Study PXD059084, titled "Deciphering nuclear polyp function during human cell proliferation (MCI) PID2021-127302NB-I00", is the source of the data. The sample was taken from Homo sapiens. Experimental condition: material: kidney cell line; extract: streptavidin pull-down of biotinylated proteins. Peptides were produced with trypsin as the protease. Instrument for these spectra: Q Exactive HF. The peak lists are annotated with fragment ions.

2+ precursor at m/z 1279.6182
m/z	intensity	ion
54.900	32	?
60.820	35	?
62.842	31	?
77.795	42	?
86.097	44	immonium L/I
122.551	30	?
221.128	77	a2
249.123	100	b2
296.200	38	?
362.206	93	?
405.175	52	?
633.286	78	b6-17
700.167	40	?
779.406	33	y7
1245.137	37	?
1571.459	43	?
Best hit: TFSAKDYM(ox)ARTPHWALFGASER
How sure: 60%
Neutral mass: 2557.222 Da